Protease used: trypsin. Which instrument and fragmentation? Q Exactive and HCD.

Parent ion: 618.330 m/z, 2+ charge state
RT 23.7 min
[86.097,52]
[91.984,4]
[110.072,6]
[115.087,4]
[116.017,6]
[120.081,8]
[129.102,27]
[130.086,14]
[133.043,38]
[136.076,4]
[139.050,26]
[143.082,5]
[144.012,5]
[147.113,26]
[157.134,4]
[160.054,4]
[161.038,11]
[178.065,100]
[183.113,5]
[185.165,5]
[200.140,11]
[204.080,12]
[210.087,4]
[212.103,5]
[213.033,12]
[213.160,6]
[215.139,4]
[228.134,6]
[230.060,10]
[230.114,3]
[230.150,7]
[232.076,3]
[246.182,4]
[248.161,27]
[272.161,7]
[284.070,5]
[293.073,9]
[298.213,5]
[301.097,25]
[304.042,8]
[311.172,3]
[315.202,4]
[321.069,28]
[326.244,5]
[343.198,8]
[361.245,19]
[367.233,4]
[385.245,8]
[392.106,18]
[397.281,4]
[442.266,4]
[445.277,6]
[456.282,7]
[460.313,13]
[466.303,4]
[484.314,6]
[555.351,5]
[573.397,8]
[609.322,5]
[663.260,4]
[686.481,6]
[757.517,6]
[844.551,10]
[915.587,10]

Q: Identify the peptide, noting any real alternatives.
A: C[+57.0215]C[+57.0215]ASAIIVLTK
Confidence: almost certain, 99%

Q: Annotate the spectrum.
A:
86.097 imm(L/I)
129.102 y1-H2O
130.086 y1-NH3
133.043 a1
147.113 y1
185.165 int. IV-CO
204.080 int. C[+57.0215]A-CO
212.103 int. ASA-H2O
213.160 int. IV
215.139 int. LT
230.114 int. ASA
230.150 y2-H2O
232.076 int. C[+57.0215]A
248.161 y2
272.161 int. SAI
293.073 a2
298.213 int. AII
321.069 b2
326.244 int. IIV
343.198 int. ASAI
361.245 y3
385.245 int. SAII
392.106 b3
397.281 int. AIIV
460.313 y4
573.397 y5
609.322 prec-H2O++
663.260 b6
686.481 y6
757.517 y7
844.551 y8
915.587 y9